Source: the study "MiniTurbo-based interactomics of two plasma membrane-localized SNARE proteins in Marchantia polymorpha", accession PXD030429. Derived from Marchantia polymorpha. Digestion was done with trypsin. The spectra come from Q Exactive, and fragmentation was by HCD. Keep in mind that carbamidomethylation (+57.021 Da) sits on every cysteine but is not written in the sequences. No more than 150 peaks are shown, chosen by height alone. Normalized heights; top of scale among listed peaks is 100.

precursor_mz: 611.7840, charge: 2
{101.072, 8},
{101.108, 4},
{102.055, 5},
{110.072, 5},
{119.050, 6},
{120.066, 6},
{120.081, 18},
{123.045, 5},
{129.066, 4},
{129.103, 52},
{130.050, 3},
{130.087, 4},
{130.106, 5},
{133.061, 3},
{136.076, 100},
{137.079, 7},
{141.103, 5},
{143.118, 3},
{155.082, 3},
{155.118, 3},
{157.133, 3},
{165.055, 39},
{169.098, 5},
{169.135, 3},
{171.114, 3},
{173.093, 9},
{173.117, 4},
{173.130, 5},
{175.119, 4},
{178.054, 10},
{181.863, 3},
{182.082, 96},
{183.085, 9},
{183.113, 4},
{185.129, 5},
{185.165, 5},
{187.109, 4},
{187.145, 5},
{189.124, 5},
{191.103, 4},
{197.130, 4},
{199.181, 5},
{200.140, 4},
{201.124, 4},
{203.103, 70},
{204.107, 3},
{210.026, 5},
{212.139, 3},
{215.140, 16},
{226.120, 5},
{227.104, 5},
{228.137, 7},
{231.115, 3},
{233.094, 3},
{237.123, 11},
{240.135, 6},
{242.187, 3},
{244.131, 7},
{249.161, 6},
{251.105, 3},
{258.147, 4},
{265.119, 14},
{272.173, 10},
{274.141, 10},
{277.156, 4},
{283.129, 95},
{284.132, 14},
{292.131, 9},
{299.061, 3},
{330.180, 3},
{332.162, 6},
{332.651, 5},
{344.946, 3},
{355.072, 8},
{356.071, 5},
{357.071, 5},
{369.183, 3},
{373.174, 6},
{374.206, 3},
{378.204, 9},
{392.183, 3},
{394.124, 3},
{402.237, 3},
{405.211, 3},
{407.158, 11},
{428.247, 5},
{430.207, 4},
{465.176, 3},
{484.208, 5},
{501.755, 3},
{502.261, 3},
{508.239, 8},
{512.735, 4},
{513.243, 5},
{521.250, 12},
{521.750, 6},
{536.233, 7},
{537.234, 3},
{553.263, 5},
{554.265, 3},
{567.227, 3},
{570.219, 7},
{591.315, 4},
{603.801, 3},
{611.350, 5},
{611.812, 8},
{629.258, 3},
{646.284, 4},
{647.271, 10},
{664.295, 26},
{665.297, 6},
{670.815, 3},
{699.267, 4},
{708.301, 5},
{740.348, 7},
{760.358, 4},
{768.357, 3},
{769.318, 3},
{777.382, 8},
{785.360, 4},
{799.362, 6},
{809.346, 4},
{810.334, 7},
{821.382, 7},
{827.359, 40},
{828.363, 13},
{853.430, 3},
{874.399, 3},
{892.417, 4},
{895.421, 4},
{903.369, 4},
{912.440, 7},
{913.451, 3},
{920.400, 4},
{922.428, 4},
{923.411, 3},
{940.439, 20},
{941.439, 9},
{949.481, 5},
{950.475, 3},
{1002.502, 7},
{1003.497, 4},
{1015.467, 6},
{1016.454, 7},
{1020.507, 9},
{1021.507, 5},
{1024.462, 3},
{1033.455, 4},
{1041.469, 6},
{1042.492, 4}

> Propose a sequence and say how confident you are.
KEDYQYITY [almost certain, 99%]

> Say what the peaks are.
136.076 -> immonium Y, 182.082 -> y1, 283.129 -> y2, 827.359 -> b6, 664.295 -> b5, 940.439 -> b7, 215.140 -> internal IT, 265.119 -> y2-H2O, 284.132 -> y2 iso1, 828.363 -> b6 iso1, 521.250 -> b8^2, 407.158 -> internal DYQ, 647.271 -> b5-NH3, 941.439 -> b7 iso1, 183.085 -> y1 iso1, 292.131 -> internal YQ, 378.204 -> y3-H2O, 508.239 -> a4, 101.072 -> immonium Q, 810.334 -> b6-NH3, 536.233 -> b4, 137.079 -> immonium Y iso1, 570.219 -> internal DYQY, 373.174 -> b3, 799.362 -> a6, 665.297 -> b5 iso1, 521.750 -> b8^2 iso1, 249.161 -> internal YI-CO, 240.135 -> b2-H2O, 102.055 -> immonium E, 332.651 -> b5^2, 187.145 -> internal IT-CO, 197.130 -> internal IT-H2O, 922.428 -> b7-H2O, 258.147 -> b2, 512.735 -> b8-NH3^2, 277.156 -> internal YI, 101.108 -> a1, 809.346 -> b6-H2O, 646.284 -> b5-H2O, 537.234 -> b4 iso1, 1024.462 -> b8-NH3, 923.411 -> b7-NH3, 405.211 -> internal QYI

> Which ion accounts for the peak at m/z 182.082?
The peak at m/z 182.082 is y1: the last residue (Y), charge 1+.